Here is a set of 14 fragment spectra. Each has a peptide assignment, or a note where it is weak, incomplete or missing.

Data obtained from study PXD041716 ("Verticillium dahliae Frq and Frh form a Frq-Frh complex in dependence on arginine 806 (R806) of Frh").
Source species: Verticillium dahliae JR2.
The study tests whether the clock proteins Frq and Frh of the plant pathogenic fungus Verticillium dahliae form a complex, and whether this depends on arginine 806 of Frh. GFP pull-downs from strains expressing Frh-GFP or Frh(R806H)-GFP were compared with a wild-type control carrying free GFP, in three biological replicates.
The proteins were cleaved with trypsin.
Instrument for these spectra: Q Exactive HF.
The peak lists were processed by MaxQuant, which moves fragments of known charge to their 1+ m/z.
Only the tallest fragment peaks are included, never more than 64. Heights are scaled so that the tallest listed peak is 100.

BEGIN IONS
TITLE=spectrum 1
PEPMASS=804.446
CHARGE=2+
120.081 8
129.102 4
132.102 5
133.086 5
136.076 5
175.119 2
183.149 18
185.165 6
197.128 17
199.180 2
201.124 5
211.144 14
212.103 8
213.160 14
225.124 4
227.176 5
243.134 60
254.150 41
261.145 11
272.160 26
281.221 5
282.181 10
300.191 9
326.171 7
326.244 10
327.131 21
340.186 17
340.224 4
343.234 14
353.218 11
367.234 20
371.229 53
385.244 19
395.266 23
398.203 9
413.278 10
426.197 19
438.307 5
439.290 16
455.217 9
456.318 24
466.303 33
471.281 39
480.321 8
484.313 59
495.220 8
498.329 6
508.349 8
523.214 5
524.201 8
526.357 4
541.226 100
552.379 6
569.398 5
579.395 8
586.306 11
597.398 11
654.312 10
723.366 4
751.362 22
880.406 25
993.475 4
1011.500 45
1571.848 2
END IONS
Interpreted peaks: 132.10 is y1; 183.15 is int IP-28; 185.17 is int LV-28; 199.18 is int LI-28; 201.12 is int SL; 211.14 is int IP; 212.10 is int PN; 213.16 is int LV; 227.18 is int LI; 243.13 is y2-18; 254.15 is b3-18; 261.15 is y2; 272.16 is b3; 282.18 is int SLV-18; 300.19 is int SLV; 326.17 is int DPI; 326.24 is int LVL; 327.13 is int PND; 340.19 is int PIE; 343.23 is a4; 353.22 is b4-18; 371.23 is b4; 413.28 is int SLVL; 426.20 is int PNDV; 455.22 is int DPIE; 456.32 is a5; 466.30 is b5-18; 471.28 is y4; 484.31 is b5; 541.23 is int PNDVD; 569.40 is a6; 586.31 is y5; 597.40 is b6; 1011.50 is y9
Top candidate: ASLVLIPNDVDPIEL, confident, 99%
Calculated monoisotopic mass: 1606.8818 Da; Bond coverage: 8 of 14; Protein's organism: Verticillium dahliae; Observed mass: 1606.877 Da

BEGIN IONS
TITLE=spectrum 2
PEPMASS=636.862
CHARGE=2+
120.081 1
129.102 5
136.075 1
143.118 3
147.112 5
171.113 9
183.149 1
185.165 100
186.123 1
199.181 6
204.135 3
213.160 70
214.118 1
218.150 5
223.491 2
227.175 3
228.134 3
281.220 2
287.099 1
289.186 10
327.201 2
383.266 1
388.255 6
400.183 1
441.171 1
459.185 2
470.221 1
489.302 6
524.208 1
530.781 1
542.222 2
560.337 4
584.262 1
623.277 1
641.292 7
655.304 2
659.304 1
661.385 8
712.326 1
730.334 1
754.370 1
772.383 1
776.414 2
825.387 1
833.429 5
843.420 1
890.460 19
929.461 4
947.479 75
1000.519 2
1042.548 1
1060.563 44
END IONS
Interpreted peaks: 129.10 is y1-18; 143.12 is int IG-28; 147.11 is y1; 171.11 is int IG; 185.17 is a2; 199.18 is int II-28; 213.16 is b2; 218.15 is y2; 227.18 is int II; 228.13 is int IGG; 287.10 is int GGGD; 289.19 is y3; 383.27 is b4; 388.26 is y4; 489.30 is y5; 530.78 is y12^2; 560.34 is y6; 661.39 is y7; 776.41 is y8; 833.43 is y9; 890.46 is y10; 929.46 is y11-18; 947.48 is y11; 1042.55 is y12-18; 1060.56 is y12
Top candidate: VIIGGGDTATVAAK, confident, 99%
Calculated monoisotopic mass: 1271.7085 Da; Bond coverage: 12 of 13; Observed mass: 1271.709 Da

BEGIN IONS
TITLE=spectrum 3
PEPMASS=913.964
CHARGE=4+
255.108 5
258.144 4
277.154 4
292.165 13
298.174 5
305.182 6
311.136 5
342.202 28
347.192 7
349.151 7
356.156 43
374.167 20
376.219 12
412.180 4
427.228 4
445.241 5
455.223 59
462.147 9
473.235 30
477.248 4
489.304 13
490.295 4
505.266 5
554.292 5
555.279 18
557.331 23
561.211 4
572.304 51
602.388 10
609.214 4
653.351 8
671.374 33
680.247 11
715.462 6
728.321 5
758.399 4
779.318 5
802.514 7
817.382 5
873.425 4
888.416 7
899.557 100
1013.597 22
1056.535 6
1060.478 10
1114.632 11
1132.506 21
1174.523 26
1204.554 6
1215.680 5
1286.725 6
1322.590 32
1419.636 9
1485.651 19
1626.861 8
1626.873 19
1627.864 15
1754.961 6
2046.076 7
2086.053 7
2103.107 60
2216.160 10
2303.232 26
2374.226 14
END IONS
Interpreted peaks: 255.11 is b3-18; 258.14 is int GTV; 292.17 is int YK; 298.17 is int PSL; 305.18 is y3; 349.15 is int GQY; 356.16 is b4-18; 374.17 is b4; 376.22 is y4; 412.18 is int PQDA; 445.24 is a5; 455.22 is b5-18; 473.24 is b5; 477.25 is int GQYK; 489.30 is y5; 554.29 is b6-18; 572.30 is b6; 602.39 is y6; 653.35 is b7-18; 671.37 is b7; 715.46 is y7; 758.40 is b8; 802.51 is y8; 873.43 is b9; 899.56 is y9; 1013.60 is y10; 1114.63 is y11; 1132.51 is b12; 1215.68 is y12; 1286.73 is y13; 1419.64 is b15-18; 1626.87 is y16; 1627.86 is y16+i; 1754.96 is y17; 2046.08 is y19; 2086.05 is y20-17; 2103.11 is y20; 2216.16 is y21; 2303.23 is y22; 2374.23 is y23
Top candidate: [Carbamidomethyl]-ASGTVVVSDSGDFASIGQYKPQDATTNPSLILAASK, leaning, 70% or none of these, doubtful, 30%
Observed mass: 3651.827 Da

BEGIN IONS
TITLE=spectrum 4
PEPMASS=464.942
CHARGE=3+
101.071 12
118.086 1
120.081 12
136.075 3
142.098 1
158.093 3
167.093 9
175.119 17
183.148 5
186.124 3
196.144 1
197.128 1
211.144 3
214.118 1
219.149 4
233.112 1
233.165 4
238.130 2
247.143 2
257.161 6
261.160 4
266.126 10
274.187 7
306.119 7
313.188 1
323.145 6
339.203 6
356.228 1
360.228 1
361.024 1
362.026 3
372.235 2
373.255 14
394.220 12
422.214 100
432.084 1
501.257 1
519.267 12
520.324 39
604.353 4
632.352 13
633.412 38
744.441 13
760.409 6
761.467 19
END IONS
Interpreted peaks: 101.07 is imm Q; 120.08 is imm F; 158.09 is y1-17; 167.09 is a1; 175.12 is y1; 183.15 is int PL-28; 197.13 is int VP; 211.14 is int PL; 219.15 is int FV-28; 233.17 is int LF-28; 238.13 is a2; 247.14 is int FV; 257.16 is y2-17; 261.16 is int LF; 266.13 is b2; 274.19 is y2; 323.15 is b3; 339.20 is int PLQ; 356.23 is y3-17; 360.23 is int LFV; 373.26 is y3; 394.22 is a4; 422.21 is b4; 501.26 is b5-18; 519.27 is b5; 520.32 is y4; 604.35 is a6; 632.35 is b6; 633.41 is y5; 744.44 is y6-17; 760.41 is b7; 761.47 is y6
Top candidate: [Carbamidomethyl]-HAGVPLQLFVVR, tentative, 55% or H[Carbamidomethyl]AGVPLQLFVVR, doubtful, 15% or none of these, doubtful, 30%
Localization is not certain.
Observed mass: 1391.804 Da

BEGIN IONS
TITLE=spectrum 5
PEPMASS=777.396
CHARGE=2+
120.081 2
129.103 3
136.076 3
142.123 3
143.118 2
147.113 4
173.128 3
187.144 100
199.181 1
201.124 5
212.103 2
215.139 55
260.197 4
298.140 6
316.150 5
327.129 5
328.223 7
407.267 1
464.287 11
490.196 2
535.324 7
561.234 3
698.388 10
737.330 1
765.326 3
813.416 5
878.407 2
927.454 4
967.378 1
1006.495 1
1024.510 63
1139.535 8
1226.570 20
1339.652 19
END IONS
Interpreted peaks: 120.08 is imm F; 129.10 is y1-18; 136.08 is imm Y; 147.11 is y1; 173.13 is int LS-28; 187.14 is a2; 201.12 is int LS; 212.10 is int PN; 215.14 is b2; 260.20 is y2; 298.14 is int LSD-18; 316.15 is int LSD; 327.13 is int DPN; 328.22 is b3; 407.27 is y3; 464.29 is y4; 490.20 is int PNDY; 535.32 is y5; 561.23 is int PNDYA; 698.39 is y6; 813.42 is y7; 927.45 is y8; 1006.50 is y9-18; 1024.51 is y9; 1139.54 is y10; 1226.57 is y11; 1339.65 is y12
Top candidate: TILSDPNDYAGFLK, confident, 99%
Calculated monoisotopic mass: 1552.7773 Da; Bond coverage: 12 of 13; Protein's organism: Verticillium dahliae; Observed mass: 1552.777 Da

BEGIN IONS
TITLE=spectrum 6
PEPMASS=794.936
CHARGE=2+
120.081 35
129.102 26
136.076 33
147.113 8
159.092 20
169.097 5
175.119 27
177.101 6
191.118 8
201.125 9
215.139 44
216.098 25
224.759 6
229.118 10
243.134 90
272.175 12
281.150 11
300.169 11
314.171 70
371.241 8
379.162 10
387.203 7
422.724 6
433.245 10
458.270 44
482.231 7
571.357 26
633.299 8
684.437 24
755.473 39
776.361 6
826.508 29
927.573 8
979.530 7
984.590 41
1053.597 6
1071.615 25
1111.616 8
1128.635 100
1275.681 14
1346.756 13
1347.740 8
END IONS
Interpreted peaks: 120.08 is imm F; 175.12 is y1; 201.13 is int IS; 215.14 is a2; 243.13 is b2; 314.17 is b3; 371.24 is y3; 458.27 is y4; 571.36 is y5; 684.44 is y6; 755.47 is y7; 826.51 is y8; 927.57 is y9; 984.59 is y10; 1053.60 is y11-18; 1071.62 is y11; 1111.62 is y12-17; 1128.64 is y12; 1275.68 is y13; 1346.76 is y14
Top candidate: IEAFGSGTAAIISPVR, confident, 99%
Calculated monoisotopic mass: 1587.8621 Da; Bond coverage: 13 of 15; Protein's organism: Verticillium dahliae; Observed mass: 1587.857 Da

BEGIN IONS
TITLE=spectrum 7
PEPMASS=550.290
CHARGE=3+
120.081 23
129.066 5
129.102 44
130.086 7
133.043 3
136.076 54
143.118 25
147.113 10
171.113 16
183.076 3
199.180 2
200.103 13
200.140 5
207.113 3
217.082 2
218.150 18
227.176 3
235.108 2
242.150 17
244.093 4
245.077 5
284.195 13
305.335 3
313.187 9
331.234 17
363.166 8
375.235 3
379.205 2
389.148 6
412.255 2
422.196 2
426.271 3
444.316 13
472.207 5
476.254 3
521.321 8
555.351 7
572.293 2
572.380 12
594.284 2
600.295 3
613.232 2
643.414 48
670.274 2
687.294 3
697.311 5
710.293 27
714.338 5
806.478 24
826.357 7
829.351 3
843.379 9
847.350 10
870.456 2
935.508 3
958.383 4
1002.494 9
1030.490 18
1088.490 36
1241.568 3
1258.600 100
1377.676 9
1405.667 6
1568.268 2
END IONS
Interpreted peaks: 129.10 is a1; 130.09 is y1-17; 136.08 is imm Y; 147.11 is y1; 200.14 is y2-18; 218.15 is y2; 313.19 is int AQI; 331.23 is y3; 363.17 is int YAQ; 422.20 is b7^2; 426.27 is int AQIL; 444.32 is y4; 476.25 is int YAQI; 555.35 is y5-17; 572.38 is y5; 600.30 is b5; 643.41 is y6; 697.31 is b6-17; 714.34 is b6; 806.48 is y7; 826.36 is b7-17; 843.38 is b7; 935.51 is y8
Top candidate: [Carbamidomethyl]-VKDEANEYAQILAK, tentative, 45% or VK[Carbamidomethyl]DEANEYAQILAK, doubtful, 10% or VKDE[Carbamidomethyl]ANEYAQILAK, doubtful, 5% or none of these, tentative, 40%
Localization is not certain.
Observed mass: 1647.848 Da

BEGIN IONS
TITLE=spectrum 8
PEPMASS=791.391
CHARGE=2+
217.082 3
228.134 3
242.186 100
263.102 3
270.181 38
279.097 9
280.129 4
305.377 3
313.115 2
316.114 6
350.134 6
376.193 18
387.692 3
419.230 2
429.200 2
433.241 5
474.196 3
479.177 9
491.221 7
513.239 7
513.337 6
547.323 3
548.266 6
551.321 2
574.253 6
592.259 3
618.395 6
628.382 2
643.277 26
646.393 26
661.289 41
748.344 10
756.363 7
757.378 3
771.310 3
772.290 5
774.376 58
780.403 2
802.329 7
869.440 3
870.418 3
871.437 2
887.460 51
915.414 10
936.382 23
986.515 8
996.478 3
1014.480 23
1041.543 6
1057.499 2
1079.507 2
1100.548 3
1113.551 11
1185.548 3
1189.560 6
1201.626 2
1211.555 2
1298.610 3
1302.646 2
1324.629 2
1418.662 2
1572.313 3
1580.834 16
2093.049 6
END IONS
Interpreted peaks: 263.10 is y2-17; 280.13 is y2; 547.32 is b5; 618.40 is a6; 628.38 is b6-18; 646.39 is b6; 936.38 is y8; 1189.56 is b11; 1302.65 is b12
Top candidate: KVTAFVPNDGC[Carbamidomethyl]LNF, leaning, 70% or none of these, doubtful, 30%
Observed mass: 1580.767 Da

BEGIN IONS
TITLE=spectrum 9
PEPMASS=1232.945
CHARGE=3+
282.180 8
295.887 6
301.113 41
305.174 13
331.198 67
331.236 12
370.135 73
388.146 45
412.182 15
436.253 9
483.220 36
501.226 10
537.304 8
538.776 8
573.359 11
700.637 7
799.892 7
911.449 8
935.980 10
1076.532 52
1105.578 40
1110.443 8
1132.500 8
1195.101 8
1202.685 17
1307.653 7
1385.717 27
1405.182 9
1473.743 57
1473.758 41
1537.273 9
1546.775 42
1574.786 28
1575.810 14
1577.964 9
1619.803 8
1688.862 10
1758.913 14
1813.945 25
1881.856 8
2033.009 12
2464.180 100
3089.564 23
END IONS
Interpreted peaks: 301.11 is b4; 331.24 is y3; 370.14 is b5-18; 388.15 is b5; 573.36 is y5; 935.98 is y19^2; 1202.69 is y12; 1546.78 is y15; 1688.86 is y34-18^2; 1813.95 is y18; 1881.86 is b20
Top candidate: GGDASNVVM[Oxidation]VGAHLDSVQAGPGINDDGSGTTLILELAK as its M+2 isotope, tentative, 50% or none of these, tentative, 50%
Observed mass: 3695.813 Da (M+2 peak)

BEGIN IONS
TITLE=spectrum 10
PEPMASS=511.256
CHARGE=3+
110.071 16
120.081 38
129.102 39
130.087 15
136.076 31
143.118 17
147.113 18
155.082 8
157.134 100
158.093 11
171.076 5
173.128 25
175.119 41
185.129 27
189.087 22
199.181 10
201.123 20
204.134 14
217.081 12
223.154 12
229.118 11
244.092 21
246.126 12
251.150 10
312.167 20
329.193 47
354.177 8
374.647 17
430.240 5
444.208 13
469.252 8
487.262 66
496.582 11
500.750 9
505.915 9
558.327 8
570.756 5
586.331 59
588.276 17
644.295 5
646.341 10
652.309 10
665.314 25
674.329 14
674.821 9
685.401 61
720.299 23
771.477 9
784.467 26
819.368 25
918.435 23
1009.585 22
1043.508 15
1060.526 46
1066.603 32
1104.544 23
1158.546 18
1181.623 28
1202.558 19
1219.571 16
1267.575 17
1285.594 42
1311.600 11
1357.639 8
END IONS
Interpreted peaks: 155.08 is int GP; 157.13 is a2; 158.09 is y1-17; 175.12 is y1; 185.13 is b2; 312.17 is y3-17; 329.19 is y3; 430.24 is y4; 469.25 is y5-18; 487.26 is y5; 586.33 is y6; 665.31 is y13-18^2; 674.33 is y13^2; 685.40 is y7; 784.47 is y8; 1009.59 is y10; 1066.60 is y11; 1202.56 is y12-17; 1219.57 is y12; 1357.64 is b14
Top candidate: ALQDGPQVVVGTPGR + a calcium ion in place of two protons (+37.947 Da) (site open), fairly confident, 90%
Protein's organism: Verticillium dahliae; Observed mass: 1530.746 Da

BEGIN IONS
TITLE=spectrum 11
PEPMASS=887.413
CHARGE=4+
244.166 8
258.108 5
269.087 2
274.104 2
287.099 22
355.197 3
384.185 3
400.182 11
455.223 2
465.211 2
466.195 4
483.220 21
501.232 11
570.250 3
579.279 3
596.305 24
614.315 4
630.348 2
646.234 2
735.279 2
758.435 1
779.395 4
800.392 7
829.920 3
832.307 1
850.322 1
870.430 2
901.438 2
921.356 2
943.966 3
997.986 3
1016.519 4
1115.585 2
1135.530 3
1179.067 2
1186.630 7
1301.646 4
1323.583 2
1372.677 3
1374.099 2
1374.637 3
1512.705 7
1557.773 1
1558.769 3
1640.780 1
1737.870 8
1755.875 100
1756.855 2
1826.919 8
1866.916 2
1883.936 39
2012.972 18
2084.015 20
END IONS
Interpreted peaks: 244.17 is y2; 258.11 is int GEA; 269.09 is b2-18; 274.10 is int SGE; 287.10 is b2; 355.20 is y3-18; 384.19 is int PTGQ; 400.18 is b3; 455.22 is int PTGQA; 483.22 is b4-18; 501.23 is b4; 570.25 is int PTGQAD; 596.31 is b5-18; 614.32 is b5; 630.35 is y5; 758.44 is y6; 779.40 is y14^2; 800.39 is b6; 829.92 is y15^2; 901.44 is b7; 997.99 is y19-18^2; 1016.52 is y8; 1115.59 is y9; 1135.53 is y22^2; 1179.07 is y23^2; 1186.63 is y10; 1301.65 is y11; 1323.58 is y26^2; 1372.68 is y12; 1557.77 is y14; 1737.87 is y16-18; 1755.88 is y16; 1826.92 is y17; 1866.92 is y18-17; 1883.94 is y18; 2012.97 is y19; 2084.02 is y20
Top candidate: [Carbamidomethyl]-DNLTLWTSSDSGEAEGAPTGQADAVEEKKEEPK, leaning, 75% or none of these, doubtful, 25%
Observed mass: 3545.623 Da

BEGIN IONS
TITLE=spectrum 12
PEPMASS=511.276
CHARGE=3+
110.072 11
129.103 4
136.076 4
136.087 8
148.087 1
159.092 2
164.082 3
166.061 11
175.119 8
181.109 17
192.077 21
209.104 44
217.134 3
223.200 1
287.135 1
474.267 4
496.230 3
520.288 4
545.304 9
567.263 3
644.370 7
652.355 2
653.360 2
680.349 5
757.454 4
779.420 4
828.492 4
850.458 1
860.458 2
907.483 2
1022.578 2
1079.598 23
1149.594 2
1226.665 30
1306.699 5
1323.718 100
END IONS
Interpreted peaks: 110.07 is imm H; 175.12 is y1; 181.11 is a2; 209.10 is b2; 287.14 is y2-17; 474.27 is y4; 496.23 is int PFGH[Carbamidomethyl]; 545.30 is y5; 644.37 is y6; 653.36 is y12-18^2; 680.35 is int PFGH[Carbamidomethyl]AL; 757.45 is y7; 828.49 is y8; 1022.58 is y9; 1079.60 is y10; 1226.67 is y11; 1306.70 is y12-17; 1323.72 is y12
Top candidate: AHPFGH[Carbamidomethyl]ALVAGIER, leaning, 70% or none of these, doubtful, 30%
Observed mass: 1530.806 Da

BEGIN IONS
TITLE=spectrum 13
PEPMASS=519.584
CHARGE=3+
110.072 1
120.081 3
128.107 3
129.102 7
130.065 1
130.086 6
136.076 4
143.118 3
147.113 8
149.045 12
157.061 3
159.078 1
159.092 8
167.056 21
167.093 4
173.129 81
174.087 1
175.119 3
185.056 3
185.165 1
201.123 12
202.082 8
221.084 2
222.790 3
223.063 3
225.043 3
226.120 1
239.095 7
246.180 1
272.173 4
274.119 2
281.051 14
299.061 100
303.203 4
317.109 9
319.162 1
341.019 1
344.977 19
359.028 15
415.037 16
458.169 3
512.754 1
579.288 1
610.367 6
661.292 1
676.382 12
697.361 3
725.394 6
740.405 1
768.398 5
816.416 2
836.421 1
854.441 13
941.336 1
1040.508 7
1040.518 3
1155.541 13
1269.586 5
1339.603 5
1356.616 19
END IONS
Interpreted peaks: 110.07 is imm H; 129.10 is y1-18; 130.09 is y1-17; 147.11 is y1; 159.09 is imm W; 173.13 is a2; 201.12 is b2; 246.18 is y2; 303.20 is y3; 317.11 is int SND; 610.37 is y5; 725.39 is y6; 836.42 is y7-18; 854.44 is y7; 1040.52 is y8; 1155.54 is y9; 1269.59 is y10; 1339.60 is y11-17; 1356.62 is y11
Top candidate: SLSNDWEDH[Carbamidomethyl]LGVK, leaning, 75% or none of these, doubtful, 25%
Observed mass: 1555.730 Da

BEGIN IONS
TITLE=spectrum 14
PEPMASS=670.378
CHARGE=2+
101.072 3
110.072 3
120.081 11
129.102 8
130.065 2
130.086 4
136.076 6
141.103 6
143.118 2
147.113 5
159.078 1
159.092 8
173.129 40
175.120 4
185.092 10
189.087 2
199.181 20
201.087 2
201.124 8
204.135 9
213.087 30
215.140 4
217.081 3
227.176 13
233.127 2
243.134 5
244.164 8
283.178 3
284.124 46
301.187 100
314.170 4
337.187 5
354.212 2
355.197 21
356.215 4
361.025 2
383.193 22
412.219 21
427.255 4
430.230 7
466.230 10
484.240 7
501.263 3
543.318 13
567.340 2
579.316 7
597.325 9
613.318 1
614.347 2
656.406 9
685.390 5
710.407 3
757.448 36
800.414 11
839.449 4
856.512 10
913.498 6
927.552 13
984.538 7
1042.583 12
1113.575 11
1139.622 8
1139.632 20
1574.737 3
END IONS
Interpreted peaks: nothing assigned
Top candidate: no confident match
Observed mass: 1338.741 Da